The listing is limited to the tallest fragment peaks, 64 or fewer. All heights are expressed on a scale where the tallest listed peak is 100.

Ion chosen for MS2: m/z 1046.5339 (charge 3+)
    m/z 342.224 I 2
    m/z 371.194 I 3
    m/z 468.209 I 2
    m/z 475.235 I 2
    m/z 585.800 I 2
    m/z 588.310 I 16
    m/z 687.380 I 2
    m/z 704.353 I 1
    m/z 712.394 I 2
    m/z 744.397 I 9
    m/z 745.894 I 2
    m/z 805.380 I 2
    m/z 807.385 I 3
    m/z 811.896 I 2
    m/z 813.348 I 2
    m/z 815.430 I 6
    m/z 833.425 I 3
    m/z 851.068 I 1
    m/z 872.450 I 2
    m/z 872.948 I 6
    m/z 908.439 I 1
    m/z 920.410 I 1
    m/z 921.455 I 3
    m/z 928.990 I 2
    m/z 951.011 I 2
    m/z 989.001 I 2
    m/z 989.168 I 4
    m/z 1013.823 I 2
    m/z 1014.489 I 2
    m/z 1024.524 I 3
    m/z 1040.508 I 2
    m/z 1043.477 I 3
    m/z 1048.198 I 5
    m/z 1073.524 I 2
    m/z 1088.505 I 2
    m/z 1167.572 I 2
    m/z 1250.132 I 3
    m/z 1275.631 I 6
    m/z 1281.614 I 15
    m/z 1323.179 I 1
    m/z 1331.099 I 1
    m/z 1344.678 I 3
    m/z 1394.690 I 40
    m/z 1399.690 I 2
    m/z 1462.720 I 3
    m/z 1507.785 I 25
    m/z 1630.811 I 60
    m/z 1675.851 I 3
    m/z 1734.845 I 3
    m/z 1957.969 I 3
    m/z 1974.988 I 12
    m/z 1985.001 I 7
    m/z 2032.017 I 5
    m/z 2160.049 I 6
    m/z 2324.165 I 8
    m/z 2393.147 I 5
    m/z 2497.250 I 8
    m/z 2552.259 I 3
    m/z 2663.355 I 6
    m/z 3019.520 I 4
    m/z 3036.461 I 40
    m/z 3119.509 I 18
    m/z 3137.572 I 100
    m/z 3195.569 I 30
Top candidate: NLLNKDYYEQLLPAGGNAGQYAGVLGDQR, almost certain, 99%
Theoretical neutral mass: 3136.5578 Da
Precursor error: +7.0 ppm
Observed mass: 3136.580 Da
Order not fixed by the main ion series: N1-Y8, P13-A14, G15-A18, G26-R29
Matched peaks:
parent: 3137.572
y17: 1630.811
b11: 1394.690
b12: 1507.785
y5: 588.310
b10: 1281.614
b18: 1974.988
y7: 744.397
y20: 1985.001
y8: 815.430
b25: 2663.355
b20: 2160.049
b24++: 1275.631
b19: 2032.017
b8: 1024.524
y15: 1462.720
b14: 1675.851
y17-NH3++: 807.385
b18-NH3: 1957.969
int EQL: 371.194
b12-NH3++: 745.894
y18++: 872.450
y19++: 928.990
parent-H2O+++: 1040.508
y4: 475.235
y6: 687.380
b25-H2O++: 1323.179

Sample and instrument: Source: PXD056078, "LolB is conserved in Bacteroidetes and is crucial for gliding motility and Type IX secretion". Sample species: Flavobacterium johnsoniae. Digested with trypsin. MS used: timsTOF Pro.